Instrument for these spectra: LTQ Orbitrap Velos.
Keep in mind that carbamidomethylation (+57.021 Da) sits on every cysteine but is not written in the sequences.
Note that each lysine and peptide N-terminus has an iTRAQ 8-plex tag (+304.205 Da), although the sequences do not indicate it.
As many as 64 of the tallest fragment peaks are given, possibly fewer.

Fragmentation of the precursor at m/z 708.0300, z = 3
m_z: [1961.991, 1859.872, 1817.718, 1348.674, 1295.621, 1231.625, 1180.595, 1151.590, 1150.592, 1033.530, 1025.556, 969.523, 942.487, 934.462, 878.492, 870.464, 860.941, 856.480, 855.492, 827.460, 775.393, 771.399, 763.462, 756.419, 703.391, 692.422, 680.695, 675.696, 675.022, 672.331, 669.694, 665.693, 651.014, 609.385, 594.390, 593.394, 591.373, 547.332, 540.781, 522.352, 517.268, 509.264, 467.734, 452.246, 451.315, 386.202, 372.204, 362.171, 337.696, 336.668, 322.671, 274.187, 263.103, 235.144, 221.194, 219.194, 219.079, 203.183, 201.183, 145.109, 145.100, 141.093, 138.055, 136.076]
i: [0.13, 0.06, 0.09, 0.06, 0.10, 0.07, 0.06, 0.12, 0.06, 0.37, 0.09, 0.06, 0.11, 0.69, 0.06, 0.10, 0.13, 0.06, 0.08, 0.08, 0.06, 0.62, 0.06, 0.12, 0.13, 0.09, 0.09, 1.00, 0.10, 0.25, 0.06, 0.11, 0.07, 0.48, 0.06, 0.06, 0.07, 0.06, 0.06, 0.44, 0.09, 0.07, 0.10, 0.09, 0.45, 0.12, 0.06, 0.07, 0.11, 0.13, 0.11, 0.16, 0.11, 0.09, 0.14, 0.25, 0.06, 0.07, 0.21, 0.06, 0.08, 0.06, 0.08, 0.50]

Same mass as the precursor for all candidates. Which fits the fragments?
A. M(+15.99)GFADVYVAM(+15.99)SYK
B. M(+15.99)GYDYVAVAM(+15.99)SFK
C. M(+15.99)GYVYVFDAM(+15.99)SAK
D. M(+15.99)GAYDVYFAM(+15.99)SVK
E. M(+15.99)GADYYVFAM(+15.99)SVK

Chosen: C (M(+15.99)GYVYVFDAM(+15.99)SAK). Ion matches (b and y): 3 for A, 4 for B, 14 for C, 4 for D and 4 for E.

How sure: near certain, 99%
Ion assignments: y1 (451.315), y2 (522.352), y3 (609.385), y4 (756.419), y5 (827.460), y6 (942.487), b1 (452.246), b2 (509.264), b3 (672.331), b4 (771.399), b5 (934.462), b6 (1033.530), b7 (1180.595), b8 (1295.621), y3-H2O (591.373), y4-CH4SO (692.422), y5-CH4SO (763.462), y6-CH4SO (878.492), y7-CH4SO (1025.556), b5-CH4SO (870.464), b6-CH4SO (969.523), b8-CH4SO (1231.625), internal AM(+15.99) (219.079), internal FD (263.103), internal VFD (362.171), Imm-Y (136.076)